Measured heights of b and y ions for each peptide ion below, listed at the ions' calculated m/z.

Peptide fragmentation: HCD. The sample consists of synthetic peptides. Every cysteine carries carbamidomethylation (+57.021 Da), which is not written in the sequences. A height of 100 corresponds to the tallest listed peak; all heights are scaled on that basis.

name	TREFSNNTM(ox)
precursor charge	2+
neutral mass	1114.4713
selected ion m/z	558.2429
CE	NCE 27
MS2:
166.053 ... 100 <y1>
258.156 ... 6 <b2>
267.101 ... 42 <y2>
368.175 ... 1 <b6++>
381.144 ... 5 <y3>
387.199 ... 8 <b3>
425.196 ... 10 <b7++>
475.720 ... 21 <b8++>
534.267 ... 28 <b4>
582.219 ... 5 <y5>
621.299 ... 17 <b5>
735.342 ... 34 <b6>
849.385 ... 63 <b7>
858.330 ... 1 <y7>
950.433 ... 76 <b8>
//

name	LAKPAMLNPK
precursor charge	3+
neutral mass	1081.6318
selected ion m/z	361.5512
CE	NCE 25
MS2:
147.113 ... 8 <y1>
185.128 ... 5 <b2>
236.150 ... 2 <y4++>
241.160 ... 1 <b5++>
244.166 ... 28 <y2>
301.670 ... 1 <y5++>
306.681 ... 2 <b6++>
313.223 ... 1 <b3>
358.208 ... 14 <y3>
385.715 ... 67 <y7++>
410.276 ... 1 <b4>
420.244 ... 1 <b8++>
449.763 ... 17 <y8++>
471.293 ... 25 <y4>
481.313 ... 8 <b5>
485.281 ... 20 <y9++>
602.333 ... 15 <y5>
612.354 ... 10 <b6>
673.370 ... 10 <y6>
725.438 ... 2 <b7>
770.423 ... 100 <y7>
839.481 ... 1 <b8>
//

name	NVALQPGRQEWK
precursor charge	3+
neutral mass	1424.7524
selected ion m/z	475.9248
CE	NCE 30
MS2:
147.113 ... 24 <y1>
214.119 ... 30 <b2>
285.156 ... 4 <b3>
333.192 ... 17 <y2>
450.738 ... 66 <y7++>
514.767 ... 15 <y8++>
571.309 ... 29 <y9++>
606.828 ... 91 <y10++>
656.362 ... 11 <y11++>
900.469 ... 100 <y7>
1028.527 ... 11 <y8>
//

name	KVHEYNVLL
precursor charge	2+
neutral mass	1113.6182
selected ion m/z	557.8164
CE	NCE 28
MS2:
132.102 ... 10 <y1>
228.171 ... 1 <b2>
245.186 ... 28 <y2>
344.254 ... 1 <y3>
365.230 ... 4 <b3>
386.193 ... 19 <b6++>
435.727 ... 100 <b7++>
492.269 ... 36 <b8++>
494.272 ... 3 <b4>
657.336 ... 4 <b5>
771.378 ... 22 <b6>
870.447 ... 85 <b7>
887.462 ... 1 <y7>
983.531 ... 16 <b8>
//

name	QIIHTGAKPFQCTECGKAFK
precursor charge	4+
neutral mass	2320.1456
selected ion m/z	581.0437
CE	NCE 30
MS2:
147.113 ... 39 <y1>
242.150 ... 12 <b2>
246.650 ... 7 <b4++>
294.181 ... 10 <y2>
297.174 ... 18 <b5++>
355.686 ... 28 <y6++>
365.210 ... 12 <b10+++>
365.218 ... 12 <y3>
407.896 ... 13 <b11+++>
473.777 ... 8 <b9++>
491.560 ... 44 <y12+++>
492.293 ... 39 <b4>
534.259 ... 12 <y13+++>
547.311 ... 17 <b10++>
550.335 ... 18 <y5>
593.341 ... 10 <b5>
610.627 ... 8 <y16+++>
611.341 ... 25 <b11++>
614.776 ... 9 <y10++>
650.362 ... 19 <b6>
656.314 ... 7 <y17+++>
688.310 ... 11 <y11++>
691.356 ... 14 <b12++>
710.365 ... 55 <y6>
721.399 ... 31 <b7>
725.687 ... 13 <b19+++>
736.837 ... 100 <y12++>
741.880 ... 9 <b13++>
800.884 ... 10 <y13++>
839.408 ... 30 <y7>
864.913 ... 26 <y15++>
915.437 ... 47 <y16++>
940.456 ... 22 <y8>
1100.486 ... 9 <y9>
//

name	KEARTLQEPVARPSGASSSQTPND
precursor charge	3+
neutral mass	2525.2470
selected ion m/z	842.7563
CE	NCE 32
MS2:
134.045 ... 1 <y1>
248.088 ... 20 <y2>
345.140 ... 100 <y3>
446.188 ... 12 <y4>
478.762 ... 2 <b8++>
527.288 ... 1 <b9++>
576.822 ... 1 <b10++>
690.391 ... 5 <b12++>
827.473 ... 1 <b7>
846.463 ... 4 <b16++>
889.979 ... 3 <b17++>
933.495 ... 7 <b18++>
956.516 ... 5 <b8>
977.011 ... 9 <b19++>
1041.040 ... 20 <b20++>
1091.564 ... 35 <b21++>
//

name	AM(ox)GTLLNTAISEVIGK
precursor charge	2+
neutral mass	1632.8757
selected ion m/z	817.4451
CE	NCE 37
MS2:
147.113 ... 21 <y1>
204.134 ... 100 <y2>
219.080 ... 76 <b2>
276.101 ... 28 <b3>
317.218 ... 79 <y3>
377.149 ... 28 <b4>
416.287 ... 45 <y4>
490.233 ... 12 <b5>
545.329 ... 18 <y5>
603.317 ... 6 <b6>
632.361 ... 68 <y6>
717.360 ... 2 <b7>
745.445 ... 24 <y7>
816.483 ... 22 <y8>
818.408 ... 2 <b8>
889.445 ... 3 <b9>
917.530 ... 22 <y9>
1031.573 ... 33 <y10>
1144.657 ... 24 <y11>
1257.741 ... 8 <y12>
1358.789 ... 1 <y13>
1415.810 ... 6 <y14>
//

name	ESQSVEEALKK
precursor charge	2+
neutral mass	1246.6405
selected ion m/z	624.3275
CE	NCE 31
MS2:
147.113 ... 24 <y1>
217.082 ... 7 <b2>
275.208 ... 31 <y2>
345.140 ... 6 <b3>
388.292 ... 13 <y3>
408.745 ... 3 <y7++>
432.173 ... 6 <b4>
452.261 ... 6 <y8++>
459.329 ... 20 <y4>
531.241 ... 2 <b5>
559.806 ... 22 <y10++>
588.372 ... 28 <y5>
717.414 ... 86 <y6>
789.326 ... 1 <b7>
816.483 ... 47 <y7>
903.515 ... 100 <y8>
973.447 ... 1 <b9>
1031.573 ... 14 <y9>
1101.542 ... 1 <b10>
1118.605 ... 4 <y10>
//

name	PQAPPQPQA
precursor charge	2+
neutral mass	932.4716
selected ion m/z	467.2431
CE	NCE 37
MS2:
218.114 ... 18 <y2>
226.119 ... 100 <b2>
297.156 ... 29 <b3>
315.166 ... 62 <y3>
394.208 ... 51 <b4>
491.261 ... 9 <b5>
619.320 ... 41 <b6>
637.330 ... 3 <y6>
//

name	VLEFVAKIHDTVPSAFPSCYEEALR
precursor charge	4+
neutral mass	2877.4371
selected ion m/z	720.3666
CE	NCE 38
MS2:
175.119 ... 65 <y1>
213.160 ... 100 <b2>
288.203 ... 13 <y2>
342.202 ... 56 <b3>
359.240 ... 41 <y3>
470.713 ... 1 <y7++>
488.283 ... 42 <y4>
489.271 ... 28 <b4>
519.311 ... 2 <b9++>
562.756 ... 9 <y9++>
576.824 ... 6 <b10++>
588.339 ... 8 <b5>
617.325 ... 39 <y5>
627.348 ... 9 <b11++>
659.376 ... 5 <b6>
676.882 ... 3 <b12++>
780.389 ... 42 <y6>
787.471 ... 2 <b7>
900.555 ... 8 <b8>
940.419 ... 30 <y7>
1027.451 ... 46 <y8>
1037.614 ... 2 <b9>
1124.504 ... 37 <y9>
1152.641 ... 1 <b10>
1253.689 ... 3 <b11>
1352.757 ... 6 <b12>
//

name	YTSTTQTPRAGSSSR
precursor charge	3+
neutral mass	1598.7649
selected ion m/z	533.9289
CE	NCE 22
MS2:
265.118 ... 22 <b2>
352.150 ... 1 <b3>
409.217 ... 2 <y8++>
453.198 ... 1 <b4>
459.741 ... 3 <y9++>
523.771 ... 5 <y10++>
554.246 ... 1 <b5>
574.294 ... 9 <y11++>
624.818 ... 10 <y12++>
668.334 ... 100 <y13++>
682.304 ... 1 <b6>
718.858 ... 16 <y14++>
783.352 ... 1 <b7>
//

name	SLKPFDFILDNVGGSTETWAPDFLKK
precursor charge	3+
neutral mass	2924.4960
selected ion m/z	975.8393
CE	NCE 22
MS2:
147.113 ... 6 <y1>
275.208 ... 6 <y2>
329.218 ... 21 <b3>
535.360 ... 9 <y4>
645.840 ... 5 <b11++>
688.366 ... 14 <b6>
740.378 ... 4 <y13++>
747.440 ... 29 <y6>
768.888 ... 8 <y14++>
818.477 ... 21 <y7>
835.435 ... 6 <b7>
846.436 ... 4 <b16++>
875.444 ... 9 <y16++>
910.957 ... 7 <b17++>
932.957 ... 8 <y17++>
989.499 ... 9 <y18++>
1004.556 ... 11 <y8>
1046.042 ... 8 <y19++>
1090.039 ... 7 <b20++>
1105.604 ... 8 <y9>
1119.576 ... 16 <y20++>
1176.630 ... 7 <b10>
1234.647 ... 9 <y10>
1290.673 ... 12 <b11>
1299.150 ... 100 <y23++>
1326.155 ... 5 <b24++>
1335.694 ... 5 <y11>
1536.769 ... 16 <y14>
//

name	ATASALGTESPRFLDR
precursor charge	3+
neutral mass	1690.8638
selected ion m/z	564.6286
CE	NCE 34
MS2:
173.092 ... 29 <b2>
175.119 ... 45 <y1>
244.129 ... 2 <b3>
290.146 ... 2 <y2>
331.161 ... 4 <b4>
402.198 ... 1 <b5>
402.230 ... 4 <y6++>
445.746 ... 20 <y7++>
510.267 ... 4 <y8++>
515.282 ... 1 <b6>
550.298 ... 4 <y4>
560.791 ... 10 <y9++>
571.794 ... 2 <b12++>
589.302 ... 100 <y10++>
645.844 ... 75 <y11++>
673.352 ... 1 <b8>
681.362 ... 50 <y12++>
724.878 ... 86 <y13++>
759.383 ... 1 <b15++>
760.397 ... 91 <y14++>
803.452 ... 1 <y6>
810.921 ... 6 <y15++>
890.484 ... 1 <y7>
986.479 ... 1 <b11>
1177.596 ... 1 <y10>
//